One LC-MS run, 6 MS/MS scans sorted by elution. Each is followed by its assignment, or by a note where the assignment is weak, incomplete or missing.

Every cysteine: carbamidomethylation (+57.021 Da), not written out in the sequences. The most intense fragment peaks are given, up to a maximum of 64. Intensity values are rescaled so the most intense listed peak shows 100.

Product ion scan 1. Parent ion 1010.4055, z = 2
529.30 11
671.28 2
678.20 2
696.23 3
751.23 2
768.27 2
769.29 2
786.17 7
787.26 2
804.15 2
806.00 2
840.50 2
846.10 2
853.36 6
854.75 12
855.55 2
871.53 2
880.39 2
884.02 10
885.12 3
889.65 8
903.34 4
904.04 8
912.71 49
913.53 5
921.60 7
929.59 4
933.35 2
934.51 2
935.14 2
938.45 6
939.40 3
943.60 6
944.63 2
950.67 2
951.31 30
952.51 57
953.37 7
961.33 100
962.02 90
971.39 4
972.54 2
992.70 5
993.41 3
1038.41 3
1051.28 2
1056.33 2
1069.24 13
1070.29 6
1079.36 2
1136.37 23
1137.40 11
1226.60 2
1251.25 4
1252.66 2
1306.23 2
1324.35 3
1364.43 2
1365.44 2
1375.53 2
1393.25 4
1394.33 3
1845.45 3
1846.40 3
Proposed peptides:
1. SGS(+79.97)SQELDGKPSAS(+79.97)PQER - 0.50
2. SGSS(+79.97)QELDGKPSAS(+79.97)PQER - 0.45
Taxon: Mus musculus
Marked peaks (first sequence): {"y4": 529.30, "b7-H3PO4": 671.28, "y5": 696.23, "b8-H3PO4": 786.17, "b8-H3PO4 iso1": 787.26, "y15-H3PO4^2": 806.00, "y8-H3PO4": 853.36, "y15^2": 854.75, "b8": 884.02, "b8 iso1": 885.12, "y8-H2O": 933.35, "y8-H2O iso1": 934.51, "y16^2": 938.45, "y8": 951.31, "p-H3PO4^2": 961.33, "b10-H3PO4": 971.39, "b10-H3PO4 iso1": 972.54, "y10-H3PO4": 1038.41, "b10-H2O": 1051.28, "b10": 1069.24, "b10 iso1": 1070.29, "y10": 1136.37, "y10 iso1": 1137.40, "b13-H3PO4": 1226.60, "y11": 1251.25, "b13": 1324.35, "b17": 1845.45, "b17 iso1": 1846.40}

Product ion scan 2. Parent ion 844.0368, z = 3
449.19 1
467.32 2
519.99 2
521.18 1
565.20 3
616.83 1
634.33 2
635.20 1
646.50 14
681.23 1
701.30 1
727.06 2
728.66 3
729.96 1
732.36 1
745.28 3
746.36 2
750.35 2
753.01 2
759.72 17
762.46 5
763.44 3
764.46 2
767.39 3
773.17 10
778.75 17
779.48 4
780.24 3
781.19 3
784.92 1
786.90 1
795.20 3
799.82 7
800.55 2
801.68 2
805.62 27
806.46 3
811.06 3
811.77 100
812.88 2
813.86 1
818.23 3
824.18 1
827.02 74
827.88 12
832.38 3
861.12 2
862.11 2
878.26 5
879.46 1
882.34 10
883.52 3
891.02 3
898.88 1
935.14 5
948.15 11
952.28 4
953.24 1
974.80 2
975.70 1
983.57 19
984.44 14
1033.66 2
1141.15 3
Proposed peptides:
1. SS(+79.97)PNVANQPPS(+79.97)PGGKGPYTSGTAAK - 0.75
2. S(+79.97)SPNVANQPPS(+79.97)PGGKGPYTSGTAAK - 0.10
Taxon: Mus musculus
Marked peaks (first sequence): {"b5-H3PO4": 467.32, "b5": 565.20, "y14^2": 646.50, "y23^3": 759.72, "y16^2": 778.75, "p-H3PO4^3": 811.77, "y17^2": 827.02, "b8": 878.26, "y18-H2O^2 or y18-NH3^2": 882.34, "y18^2": 891.02, "y19^2": 948.15, "y20^2": 983.57}

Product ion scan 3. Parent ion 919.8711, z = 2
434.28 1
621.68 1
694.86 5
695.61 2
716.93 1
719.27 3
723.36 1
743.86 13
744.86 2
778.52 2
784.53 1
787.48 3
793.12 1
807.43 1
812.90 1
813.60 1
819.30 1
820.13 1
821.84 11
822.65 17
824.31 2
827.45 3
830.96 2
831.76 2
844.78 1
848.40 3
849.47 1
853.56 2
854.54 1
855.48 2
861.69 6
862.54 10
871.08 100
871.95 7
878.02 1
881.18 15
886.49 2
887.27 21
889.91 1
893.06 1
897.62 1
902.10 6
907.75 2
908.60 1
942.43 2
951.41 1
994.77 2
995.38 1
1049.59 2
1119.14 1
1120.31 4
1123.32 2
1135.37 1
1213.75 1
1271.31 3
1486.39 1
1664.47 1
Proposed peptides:
1. GQS(+79.97)PRIS(+79.97)ETSAMCVR - 0.90
2. GQS(+79.97)PRISET(+79.97)SAMCVR - 0.05
PTMs: phosphorylation on S3 and phosphorylation on S7
Molecular formula: C66H117N23O30P2S2
Calculated mass: 1837.7253 Da
Taxon: Mus musculus
Marked peaks (first sequence): {"y11^2": 695.61, "b6": 719.27, "y12^2": 743.86, "y13-H3PO4^2": 778.52, "y13^2": 827.45, "p-H3PO4^2": 871.08, "b7": 886.49, "y9": 1120.31}

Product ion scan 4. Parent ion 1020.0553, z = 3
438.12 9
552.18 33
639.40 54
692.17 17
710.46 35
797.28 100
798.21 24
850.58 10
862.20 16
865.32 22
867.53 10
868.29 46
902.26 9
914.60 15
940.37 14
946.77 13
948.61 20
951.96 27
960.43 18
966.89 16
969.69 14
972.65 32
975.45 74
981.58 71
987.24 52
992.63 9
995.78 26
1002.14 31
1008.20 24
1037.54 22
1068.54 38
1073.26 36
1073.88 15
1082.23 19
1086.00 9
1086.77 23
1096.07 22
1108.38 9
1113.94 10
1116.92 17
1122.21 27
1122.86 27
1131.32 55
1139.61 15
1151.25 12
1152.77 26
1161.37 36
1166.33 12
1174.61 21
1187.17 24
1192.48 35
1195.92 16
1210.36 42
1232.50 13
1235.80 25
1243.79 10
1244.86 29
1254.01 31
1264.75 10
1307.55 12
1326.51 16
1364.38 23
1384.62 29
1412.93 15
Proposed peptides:
1. DSQDTS(+79.97)AEQS(+79.97)DHDDEVASLASASGGFGSK - 0.30
2. DS(+79.97)QDTS(+79.97)AEQSDHDDEVASLASASGGFGSK - 0.20
3. DSQDT(+79.97)S(+79.97)AEQSDHDDEVASLASASGGFGSK - 0.15
4. DS(+79.97)QDTSAEQS(+79.97)DHDDEVASLASASGGFGSK - 0.15
5. something else - 0.20
Marked peaks (first sequence): {"y4": 438.12, "y6": 552.18, "y7": 639.40, "y8": 710.46, "y9": 797.28, "y9 iso1": 798.21, "y10 or y18^2": 868.29, "b17-H3PO4^2 or y27-H2O^3": 946.77, "b16^2": 960.43, "y11": 981.58, "b17^2": 995.78, "y12": 1068.54, "y21^2": 1073.26, "b19^2": 1096.07, "b20^2": 1131.32, "y13": 1139.61, "b22-H3PO4^2": 1161.37, "b22^2": 1210.36, "b23^2": 1254.01, "y26^2 or b27-H3PO4^2": 1364.38, "b26^2": 1384.62, "b27^2": 1412.93}

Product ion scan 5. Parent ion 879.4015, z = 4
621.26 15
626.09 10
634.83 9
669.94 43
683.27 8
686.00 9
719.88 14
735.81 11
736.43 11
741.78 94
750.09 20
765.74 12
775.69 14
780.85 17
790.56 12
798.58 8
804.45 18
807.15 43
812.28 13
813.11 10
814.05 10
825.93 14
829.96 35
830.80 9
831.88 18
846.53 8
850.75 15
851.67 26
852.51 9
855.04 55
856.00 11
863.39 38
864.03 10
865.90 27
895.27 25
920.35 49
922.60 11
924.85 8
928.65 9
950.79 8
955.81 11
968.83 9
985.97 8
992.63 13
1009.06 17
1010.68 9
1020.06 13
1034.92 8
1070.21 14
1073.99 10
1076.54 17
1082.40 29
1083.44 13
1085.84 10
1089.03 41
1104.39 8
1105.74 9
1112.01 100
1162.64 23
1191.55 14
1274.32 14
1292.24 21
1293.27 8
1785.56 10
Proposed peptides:
1. AQAPTS(+79.97)PPCNSTPSSLLLNCSPSLS(+79.97)PLHPAPR - 0.60
2. AQAPTS(+79.97)PPCNSTPSSLLLNCSPS(+79.97)LSPLHPAPR - 0.10
3. AQAPT(+79.97)SPPCNSTPSSLLLNCSPSLS(+79.97)PLHPAPR - 0.10
4. something else - 0.20
Taxon: Mus musculus
Marked peaks (first sequence): {"y12^2": 669.94, "y20^3": 741.78, "y13^2": 750.09, "y21^3": 775.69, "y14^2": 807.15, "b8-H2O": 812.28, "b16-H2O^2": 829.96, "b17-H3PO4^2": 846.53, "p-H3PO4^4": 855.04, "y15^2 or y24-H3PO4^3": 863.39, "b17^2": 895.27, "y16^2": 920.35, "b19^2": 1009.06, "y18^2": 1020.06, "y29^3": 1082.40, "b20^2": 1089.03, "b10": 1104.39, "y20^2": 1112.01, "y21^2": 1162.64, "b11": 1191.55}

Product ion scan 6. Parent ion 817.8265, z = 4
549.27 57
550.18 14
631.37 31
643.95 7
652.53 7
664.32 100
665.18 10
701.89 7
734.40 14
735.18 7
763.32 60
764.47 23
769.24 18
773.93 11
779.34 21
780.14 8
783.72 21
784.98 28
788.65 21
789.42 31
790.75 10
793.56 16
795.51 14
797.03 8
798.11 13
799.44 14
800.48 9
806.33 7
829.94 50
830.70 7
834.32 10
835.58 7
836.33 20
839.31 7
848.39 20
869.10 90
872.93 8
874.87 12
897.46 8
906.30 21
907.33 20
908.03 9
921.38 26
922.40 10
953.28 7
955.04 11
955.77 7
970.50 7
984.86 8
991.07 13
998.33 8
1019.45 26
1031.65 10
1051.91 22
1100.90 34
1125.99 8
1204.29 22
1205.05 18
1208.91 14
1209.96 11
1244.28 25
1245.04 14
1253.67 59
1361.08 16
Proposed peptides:
1. SAVHYDEDS(+79.97)GS(+79.97)EEETLQYFSAVDPNYR - 0.20
2. S(+79.97)AVHYDEDS(+79.97)GSEEETLQYFSAVDPNYR - 0.20
3. S(+79.97)AVHYDEDSGS(+79.97)EEETLQYFSAVDPNYR - 0.20
4. SAVHY(+79.97)DEDS(+79.97)GSEEETLQYFSAVDPNYR - 0.10
5. something else - 0.30
Marked peaks (first sequence): {"y4": 549.27, "y4 iso1": 550.18, "y5": 664.32, "y5 iso1": 665.18, "y6": 763.32, "y6 iso1": 764.47, "b13^2": 783.72, "p-H3PO4^4": 793.56, "b14-H3PO4^2": 799.44, "y7": 834.32, "b14-H2O^2": 839.31, "b14^2": 848.39, "b16-H3PO4^2": 906.30, "y8": 921.38, "y8 iso1": 922.40, "b16^2": 955.77, "b17-H3PO4^2": 970.50, "b17^2": 1019.45, "b18-H3PO4^2": 1051.91, "b18^2": 1100.90, "b20-H2O^2": 1208.91, "b21^2": 1253.67}

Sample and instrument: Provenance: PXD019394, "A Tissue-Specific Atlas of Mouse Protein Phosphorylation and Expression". Taxon: Mus musculus. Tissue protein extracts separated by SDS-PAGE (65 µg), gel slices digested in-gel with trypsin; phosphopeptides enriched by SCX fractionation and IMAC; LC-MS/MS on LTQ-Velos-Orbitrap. Conditions of this sample: run type: fraction series; material: testis; extract: phosphopeptides, SCX-IMAC enrichment; fraction: 4. The protease here was trypsin. The experiment used CID for fragmentation. MS2 resolution: low (0.5 m/z tolerance).